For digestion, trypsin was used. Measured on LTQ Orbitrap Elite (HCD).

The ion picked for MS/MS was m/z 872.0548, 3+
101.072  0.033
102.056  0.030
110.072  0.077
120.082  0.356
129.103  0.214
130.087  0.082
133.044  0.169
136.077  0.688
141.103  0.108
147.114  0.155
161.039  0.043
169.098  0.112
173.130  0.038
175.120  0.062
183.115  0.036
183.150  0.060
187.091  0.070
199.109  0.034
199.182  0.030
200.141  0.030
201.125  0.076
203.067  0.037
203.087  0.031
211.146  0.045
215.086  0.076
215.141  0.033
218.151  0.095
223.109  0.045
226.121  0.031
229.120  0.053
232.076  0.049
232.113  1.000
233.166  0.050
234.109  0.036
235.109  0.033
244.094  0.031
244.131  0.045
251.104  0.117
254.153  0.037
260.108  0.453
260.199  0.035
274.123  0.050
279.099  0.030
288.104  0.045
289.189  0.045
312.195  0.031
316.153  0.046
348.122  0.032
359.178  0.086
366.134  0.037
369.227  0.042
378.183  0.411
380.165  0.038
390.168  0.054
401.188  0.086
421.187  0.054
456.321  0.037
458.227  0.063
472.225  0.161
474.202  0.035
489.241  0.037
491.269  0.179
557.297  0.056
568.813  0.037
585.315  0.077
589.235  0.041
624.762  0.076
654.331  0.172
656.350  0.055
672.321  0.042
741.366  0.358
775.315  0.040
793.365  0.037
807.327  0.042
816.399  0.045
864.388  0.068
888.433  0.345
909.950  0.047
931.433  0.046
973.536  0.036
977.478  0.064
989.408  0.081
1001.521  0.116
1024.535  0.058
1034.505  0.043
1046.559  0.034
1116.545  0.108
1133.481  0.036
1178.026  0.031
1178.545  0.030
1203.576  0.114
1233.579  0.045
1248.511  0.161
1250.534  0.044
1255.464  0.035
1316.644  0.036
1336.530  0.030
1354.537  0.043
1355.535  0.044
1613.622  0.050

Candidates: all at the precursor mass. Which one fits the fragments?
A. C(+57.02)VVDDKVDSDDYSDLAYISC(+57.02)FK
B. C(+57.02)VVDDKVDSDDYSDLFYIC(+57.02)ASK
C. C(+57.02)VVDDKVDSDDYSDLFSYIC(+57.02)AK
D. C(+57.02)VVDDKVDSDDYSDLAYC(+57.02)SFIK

Answer: C

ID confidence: near certain
Interpreted peaks:
  120.082 imm(F)
  129.103 y1-H2O
  130.087 y1-NH3
  133.044 a1
  136.077 imm(Y)
  147.114 y1
  200.141 y2-H2O
  201.125 y2-NH3
  203.067 internal-DS
  218.151 y2
  223.109 internal-YS-CO
  229.120 internal-DL
  232.076 internal-C(+57.02)A
  232.113 a2
  235.109 internal-FS
  244.131 internal-DK
  251.104 internal-YS
  260.108 b2
  274.123 internal-IC(+57.02)
  279.099 internal-DY
  316.153 internal-SDL
  348.122 internal-DYS-H2O
  359.178 b3
  366.134 internal-DYS
  378.183 y3
  458.227 internal-VDDK
  474.202 b4
  491.269 y4
  589.235 b5
  624.762 b11²⁺
  654.331 y5
  741.366 y6
  807.327 b14²⁺
  816.399 b7
  888.433 y7
  931.433 b8
  1001.521 y8
  1116.545 y9
  1133.481 b10
  1178.026 y20²⁺
  1203.576 y10
  1248.511 b11
  1613.622 b14